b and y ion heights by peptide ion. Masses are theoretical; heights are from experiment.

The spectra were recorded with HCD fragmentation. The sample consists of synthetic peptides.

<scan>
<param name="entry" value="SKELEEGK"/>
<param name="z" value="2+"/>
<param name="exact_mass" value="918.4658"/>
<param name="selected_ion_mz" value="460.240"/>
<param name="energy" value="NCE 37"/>
<m_z>147.113 204.134 216.134 333.177 345.177 416.724 458.261 462.219 575.304 587.304 704.346 832.441</m_z>
<h>350 980 430 560 310 120 40 420 530 30 1000 20</h>
<annotation>"y1" "y2" "b2" "y3" "b3" "y7²⁺" "b4" "y4" "y5" "b5" "y6" "y7"</annotation>
</scan>

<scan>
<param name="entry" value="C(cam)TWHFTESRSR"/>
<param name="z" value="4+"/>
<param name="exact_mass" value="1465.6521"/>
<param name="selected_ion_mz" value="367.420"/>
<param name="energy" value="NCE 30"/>
<m_z>169.100 175.119 253.146 262.086 262.151 317.667 340.505 368.191 402.532 417.174 436.214 441.725 505.284 510.254 603.294 735.374 882.443</m_z>
<h>20 160 600 10 80 100 510 460 70 20 20 1000 20 690 50 50 10</h>
<annotation>"y4³⁺" "y1" "y4²⁺" "b2" "y2" "y5²⁺" "y8³⁺" "y6²⁺" "y9³⁺" "b6²⁺" "y10³⁺" "y7²⁺" "y4" "y8²⁺" "y9²⁺" "y6" "y7"</annotation>
</scan>

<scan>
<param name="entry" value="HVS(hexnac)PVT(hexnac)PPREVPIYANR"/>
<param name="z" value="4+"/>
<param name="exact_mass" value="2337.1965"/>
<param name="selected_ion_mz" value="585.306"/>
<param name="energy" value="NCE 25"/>
<m_z>175.119 237.135 262.135 289.162 360.199 367.203 523.262 656.362 733.399 734.386 803.410 808.426 906.486 908.478</m_z>
<h>20 1000 50 30 170 110 490 50 40 30 290 40 140 60</h>
<annotation>"y1" "b2" "y4²⁺" "y2" "y3" "y6²⁺" "y4" "y11²⁺" "y6" "y16³⁺" "b11²⁺" "y12²⁺" "y14²⁺" "b13²⁺"</annotation>
</scan>

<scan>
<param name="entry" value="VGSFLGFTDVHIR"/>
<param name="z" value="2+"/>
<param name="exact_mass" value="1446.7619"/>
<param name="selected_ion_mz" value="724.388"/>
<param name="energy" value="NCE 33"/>
<m_z>157.097 175.119 244.129 288.203 370.706 391.198 425.262 472.751 504.282 524.330 529.293 602.827 637.332 639.357 646.343 674.854 740.405 887.473 944.495 1057.579 1204.647 1291.679 1348.701</m_z>
<h>90 140 180 60 10 60 110 40 30 270 60 20 10 90 30 10 250 210 1000 290 30 20 20</h>
<annotation>"b2" "y1" "b3" "y2" "y6²⁺" "b4" "y3" "y8²⁺" "b5" "y4" "y9²⁺" "y10²⁺" "b12²⁺" "y5" "y11²⁺" "y12²⁺" "y6" "y7" "y8" "y9" "y10" "y11" "y12"</annotation>
</scan>

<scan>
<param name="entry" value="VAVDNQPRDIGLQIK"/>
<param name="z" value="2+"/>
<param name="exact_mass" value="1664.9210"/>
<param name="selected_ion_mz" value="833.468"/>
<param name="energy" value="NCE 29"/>
<m_z>147.113 171.113 260.197 388.255 558.361 627.310 639.844 641.367 671.445 698.881 703.873 748.415 783.934 995.490 1039.626 1108.575 1165.596 1278.680 1396.754 1406.739 1519.823</m_z>
<h>480 450 510 220 100 130 120 1000 390 120 450 390 130 520 500 110 130 630 120 610 110</h>
<annotation>"y1" "b2" "y2" "y3" "y5" "b6" "b12²⁺" "y11²⁺" "y6" "y12²⁺" "b13²⁺" "y13²⁺" "y14²⁺" "b9" "y9" "b10" "b11" "b12" "y12" "b13" "b14"</annotation>
</scan>

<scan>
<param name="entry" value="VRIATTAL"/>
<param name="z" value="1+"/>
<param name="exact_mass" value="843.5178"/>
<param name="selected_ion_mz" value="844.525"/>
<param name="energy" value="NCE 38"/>
<m_z>203.139 256.177 304.187 369.261 405.234 440.298 476.271 541.346 589.356 642.393 713.430 745.457</m_z>
<h>217 1000 130 174 87 174 87 174 174 217 304 174</h>
<annotation>"y2" "b2" "y3" "b3" "y4" "b4" "y5" "b5" "y6" "b6" "b7" "y7"</annotation>
</scan>

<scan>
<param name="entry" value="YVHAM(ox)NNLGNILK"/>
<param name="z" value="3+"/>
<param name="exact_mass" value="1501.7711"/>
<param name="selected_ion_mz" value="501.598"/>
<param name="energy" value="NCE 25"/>
<m_z>147.113 260.197 263.139 309.639 329.218 366.660 373.281 400.198 423.682 471.235 480.224 487.324 544.345 565.756 618.270 620.827 622.298 657.429 670.361 732.313 771.472 846.356 1130.505</m_z>
<h>100 110 20 20 30 40 40 30 300 30 80 80 1000 20 50 40 10 220 10 60 20 220 10</h>
<annotation>"y1" "y2" "b2" "b5²⁺" "y6²⁺" "b6²⁺" "y3" "b3" "b7²⁺" "b4" "b8²⁺" "y4" "y5" "b10²⁺" "b5" "y11²⁺" "b11²⁺" "y6" "y12²⁺" "b6" "y7" "b7" "b10"</annotation>
</scan>

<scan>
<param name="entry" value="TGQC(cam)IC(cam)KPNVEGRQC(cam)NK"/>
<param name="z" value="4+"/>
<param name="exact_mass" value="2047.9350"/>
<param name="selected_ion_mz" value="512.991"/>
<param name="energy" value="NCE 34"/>
<m_z>131.081 147.113 159.076 261.156 275.126 287.135 381.687 401.196 421.186 443.895 446.209 447.166 495.743 497.238 534.933 552.764 560.250 588.276 601.291 630.963 644.295 649.970 665.338 672.805 745.354 762.368 801.896 881.911 891.410 990.479 1059.471 1104.521 1201.574</m_z>
<h>190 150 230 40 30 110 180 70 30 50 80 50 50 370 200 140 30 700 1000 30 130 220 260 40 570 150 200 240 140 60 20 40 270</h>
<annotation>"y2²⁺" "y1" "b2" "y2" "y4²⁺" "b3" "y6²⁺" "y10³⁺" "y3" "y11³⁺" "y7²⁺" "b4" "y8²⁺" "y12³⁺" "y13³⁺" "y9²⁺" "b5" "y14³⁺" "y10²⁺" "y15³⁺" "b11²⁺" "y16³⁺" "y11²⁺" "b12²⁺" "y12²⁺" "y6" "y13²⁺" "y14²⁺" "y7" "y8" "b9" "y9" "y10"</annotation>
</scan>

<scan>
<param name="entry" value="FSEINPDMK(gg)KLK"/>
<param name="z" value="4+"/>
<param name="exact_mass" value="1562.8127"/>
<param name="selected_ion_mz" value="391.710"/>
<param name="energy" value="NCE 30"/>
<m_z>147.113 235.108 260.197 325.188 364.150 381.239 388.292 438.752 477.234 487.279 544.300 630.430 761.470 876.497 973.550</m_z>
<h>250 210 120 160 330 100 80 140 70 1000 20 80 130 130 100</h>
<annotation>"y1" "b2" "y2" "y7³⁺" "b3" "y5²⁺" "y3" "y6²⁺" "b4" "y7²⁺" "y8²⁺" "y4" "y5" "y6" "y7"</annotation>
</scan>

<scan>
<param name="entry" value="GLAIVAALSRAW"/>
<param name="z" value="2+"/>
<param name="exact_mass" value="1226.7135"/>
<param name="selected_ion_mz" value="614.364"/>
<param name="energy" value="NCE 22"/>
<m_z>171.113 205.097 242.150 276.134 355.234 432.235 437.251 454.302 476.801 493.793 512.319 519.267 525.340 529.311 596.377 632.352 703.389 709.461 774.426 796.493 873.494 952.594 986.578 1023.631 1057.615</m_z>
<h>110 820 550 680 650 550 30 570 190 80 130 740 400 30 390 500 630 330 1000 210 760 490 100 700 50</h>
<annotation>"b2" "y1" "b3" "y2" "b4" "y3" "y8²⁺" "b5" "b10²⁺" "y9²⁺" "b11²⁺" "y4" "b6" "y10²⁺" "b7" "y5" "y6" "b8" "y7" "b9" "y8" "b10" "y9" "b11" "y10"</annotation>
</scan>

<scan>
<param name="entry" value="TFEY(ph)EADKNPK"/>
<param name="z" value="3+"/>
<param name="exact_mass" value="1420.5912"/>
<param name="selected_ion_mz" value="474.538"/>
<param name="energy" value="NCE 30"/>
<m_z>147.113 243.655 244.166 249.123 336.687 358.208 486.303 522.724 587.245 601.330 660.779 672.367 801.410 1044.440</m_z>
<h>150 30 620 380 20 170 280 440 1000 190 740 250 160 160</h>
<annotation>"y1" "y4²⁺" "y2" "b2" "y6²⁺" "y3" "y4" "y8²⁺" "y9²⁺" "y5" "y10²⁺" "y6" "y7" "y8"</annotation>
</scan>